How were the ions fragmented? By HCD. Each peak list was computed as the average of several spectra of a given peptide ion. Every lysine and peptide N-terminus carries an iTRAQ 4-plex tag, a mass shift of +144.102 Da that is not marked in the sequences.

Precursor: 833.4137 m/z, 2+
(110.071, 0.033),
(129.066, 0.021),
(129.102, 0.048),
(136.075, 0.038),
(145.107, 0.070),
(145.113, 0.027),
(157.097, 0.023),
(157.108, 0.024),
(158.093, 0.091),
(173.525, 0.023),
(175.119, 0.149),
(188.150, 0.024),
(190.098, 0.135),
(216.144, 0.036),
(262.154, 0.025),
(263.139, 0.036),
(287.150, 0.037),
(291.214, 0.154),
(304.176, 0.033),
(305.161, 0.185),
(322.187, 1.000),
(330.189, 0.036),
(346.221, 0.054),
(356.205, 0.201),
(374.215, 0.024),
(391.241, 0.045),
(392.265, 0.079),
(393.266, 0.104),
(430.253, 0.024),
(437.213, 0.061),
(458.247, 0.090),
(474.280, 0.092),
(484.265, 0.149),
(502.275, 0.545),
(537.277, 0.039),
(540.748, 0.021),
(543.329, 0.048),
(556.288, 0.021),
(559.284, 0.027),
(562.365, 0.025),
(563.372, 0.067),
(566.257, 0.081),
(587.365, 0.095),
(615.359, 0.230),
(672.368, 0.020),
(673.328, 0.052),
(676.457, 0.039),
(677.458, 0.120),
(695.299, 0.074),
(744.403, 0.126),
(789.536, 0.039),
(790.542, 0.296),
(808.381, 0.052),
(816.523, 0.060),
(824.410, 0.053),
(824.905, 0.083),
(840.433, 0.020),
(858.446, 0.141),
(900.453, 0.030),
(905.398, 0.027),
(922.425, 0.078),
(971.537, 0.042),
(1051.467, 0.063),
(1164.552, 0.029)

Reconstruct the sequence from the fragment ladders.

Given a precursor m/z of 833.4137 and a charge of 2+, the neutral mass equals 1664.813 Da.

y series, C-terminal end first, starting from the mass of water plus a proton (19.018):
y1 175.119: +156.101 = R
y2 322.187: +147.068 = F
y3 437.213: +115.026 = D
y4 566.257: +129.044 = E
y5 695.299: +129.042 = E
y6 808.381: +113.082 = L/I
y7 922.425: +114.044 = N
y8 1051.467: +129.042 = E
y9 1164.552: +113.085 = L/I
The last y ion falls 501.27 short of MH+, which corresponds to an unresolved gap

b fragments, read from the N-terminus, starting with one proton (1.007):
b1 216.144: +215.137 = A with the terminal +144.10
b3 374.215: +158.071 = maybe A + S, or G + T; order not shown
b4 502.275: +128.060 = Q
b5 615.359: +113.084 = L/I
b6 744.403: +129.044 = E
b7 858.446: +114.043 = N
b8 971.537: +113.091 = L/I

What the steps support is A[158.071 Da]QLENLEEDFR; they leave the rest open. L = Leu or Ile.

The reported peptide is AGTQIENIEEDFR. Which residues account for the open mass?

GT weighs 158.069, for the gap of 158.071.
Total: 1664.813 Da calculated, 1664.813 Da from the precursor.

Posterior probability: 99%
Fragment matches:
- 145.11: cleaved tag
- 157.11: y1-H2O
- 158.09: y1-NH3
- 175.12: y1
- 188.15: a1
- 216.14: b1
- 304.18: y2-H2O
- 305.16: y2-NH3
- 322.19: y2
- 346.22: a3
- 356.21: b3-H2O
- 374.22: b3
- 437.21: y3
- 474.28: a4
- 484.27: b4-H2O
- 502.28: b4
- 566.26: y4
- 587.37: a5
- 615.36: b5
- 695.30: y5
- 744.40: b6
- 808.38: y6
- 824.41: precursor-H2O++
- 824.91: precursor-NH3++
- 840.43: b7-H2O
- 858.45: b7
- 905.40: y7-NH3
- 922.43: y7
- 971.54: b8
- 1051.47: y8
- 1164.55: y9